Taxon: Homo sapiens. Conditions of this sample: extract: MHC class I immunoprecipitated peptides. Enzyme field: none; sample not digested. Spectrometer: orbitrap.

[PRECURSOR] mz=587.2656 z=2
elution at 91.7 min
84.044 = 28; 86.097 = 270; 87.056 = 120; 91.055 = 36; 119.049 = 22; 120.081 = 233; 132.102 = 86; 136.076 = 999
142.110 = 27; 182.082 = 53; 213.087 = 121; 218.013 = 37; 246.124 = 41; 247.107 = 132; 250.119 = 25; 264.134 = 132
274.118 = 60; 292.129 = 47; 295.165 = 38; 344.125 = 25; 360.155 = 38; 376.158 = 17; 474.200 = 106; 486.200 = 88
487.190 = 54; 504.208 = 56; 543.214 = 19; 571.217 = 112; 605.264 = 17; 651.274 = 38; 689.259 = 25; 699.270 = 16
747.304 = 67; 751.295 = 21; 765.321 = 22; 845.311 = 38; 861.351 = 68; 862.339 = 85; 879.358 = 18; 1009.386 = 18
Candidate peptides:
1. QYPDFNNYL [99%]
PTMs: none
Matched intensity: 79%
Cleavages seen: 6 of 8
Species: Homo sapiens
Order not fixed by the main ion series: Q1-Y2, P3-D4
Fragment assignments: 136.076 [Y immonium]; 86.097 [L/I immonium]; 120.081 [F immonium]; 264.134 [a2]; 213.087 [int PD]; 87.056 [N immonium]; 474.200 [int PDFN]; 486.200 [b4-H2O]; 132.102 [y1]; 862.339 [b7-NH3]; 861.351 [b7-H2O]; 747.304 [b6-H2O]; 274.118 [b2-H2O]; 504.208 [b4]; 292.129 [b2]; 651.274 [b5]; 360.155 [int PDF]; 295.165 [y2]; 84.044 [Q-NH3 immonium]; 765.321 [b6]; 879.358 [b7]